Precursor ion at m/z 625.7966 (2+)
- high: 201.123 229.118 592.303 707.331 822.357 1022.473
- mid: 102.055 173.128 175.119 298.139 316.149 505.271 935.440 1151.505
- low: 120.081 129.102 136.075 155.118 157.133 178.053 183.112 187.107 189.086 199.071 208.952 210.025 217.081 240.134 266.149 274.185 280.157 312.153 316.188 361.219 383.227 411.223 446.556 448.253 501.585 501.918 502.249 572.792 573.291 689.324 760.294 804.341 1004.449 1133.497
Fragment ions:
| m/z | ion |
|---|---|
| 175.12 | y1 +R |
| 274.19 | y2 +V |
| 361.22 | y3 +S |
| 448.25 | y4 +S |
| 505.27 | y5 +G |
| 592.30 | y6 +S |
| 707.33 | y7 +D |
| 822.36 | y8 +D |
| 935.44 | y9 +I |
| 1022.47 | y10 +S |
| 1151.51 | y11 +E |
| 229.12 | b2 +VE |
| 316.15 | b3 +S |
| 689.32 | y7-H2O |
| 804.34 | y8-H2O |
| 1133.50 | y11-H2O |
| 298.14 | b3-H2O |
| 411.22 | b4-H2O |
| 201.12 | a2 |
| 187.11 | internal SV |
| 189.09 | internal ES-CO |
| 199.07 | internal ES-H2O |
| 217.08 | internal ES |
| 102.06 | E immonium |
Peptide call: VESIDDSGSSVR (confident)
PTMs: none
Chemical formula: C49H83N15O23
Error: +0.0 ppm
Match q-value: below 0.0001
From protein: Dihydrolipoyl dehydrogenase (RAM_35575, A0A9R0P3G0)
Position in protein: 220-231
Species: Amycolatopsis mediterranei
Observed mass: 1249.579 Da

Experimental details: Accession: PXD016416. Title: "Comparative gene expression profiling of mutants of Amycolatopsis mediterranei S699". The biological material was derived from Amycolatopsis mediterranei S699. Conditions of this sample: material: cells. The digestion used trypsin. Spectra were acquired on Q Exactive.